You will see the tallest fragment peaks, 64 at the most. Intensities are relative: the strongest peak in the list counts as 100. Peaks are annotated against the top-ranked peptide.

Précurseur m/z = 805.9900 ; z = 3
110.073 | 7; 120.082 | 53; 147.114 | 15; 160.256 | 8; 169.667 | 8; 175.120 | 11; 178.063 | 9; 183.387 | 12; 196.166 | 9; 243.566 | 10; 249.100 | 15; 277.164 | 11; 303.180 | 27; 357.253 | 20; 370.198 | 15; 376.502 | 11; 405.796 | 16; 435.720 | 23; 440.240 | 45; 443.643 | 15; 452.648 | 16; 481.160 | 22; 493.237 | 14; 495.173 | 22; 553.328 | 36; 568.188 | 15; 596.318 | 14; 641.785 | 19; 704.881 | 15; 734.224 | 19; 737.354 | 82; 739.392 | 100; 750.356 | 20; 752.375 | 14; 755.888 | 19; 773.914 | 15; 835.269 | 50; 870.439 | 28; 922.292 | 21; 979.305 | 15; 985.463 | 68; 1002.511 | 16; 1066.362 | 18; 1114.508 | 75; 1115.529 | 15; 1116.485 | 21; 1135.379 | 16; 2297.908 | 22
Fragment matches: imm(H) 110.073 | imm(F) 120.082 | y1 175.120 | y4^2+ 277.164 | y2 303.180 | y6^2+ 370.198 | y7^2+ 435.720 | y3 440.240 | y8^2+ 493.237 | y4 553.328 | y6 739.392 | y7 870.439 | y8 985.463 | y9 1114.508
Leading candidate: MENMDDTSGSSFEDMGELHQR
How sure: 90%
Chemical formula: C95H146N28O40S3 | Error: +2.8 ppm | Bond coverage: 8 of 20 | Source protein: Protein YIPF3 (YIPF3, Q9GZM5) | Location: 36-56 | Organism: Homo sapiens | Order not shown by the fragments: M1-F12, G16-E17

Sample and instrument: Organism: Homo sapiens. Frag. method: HCD.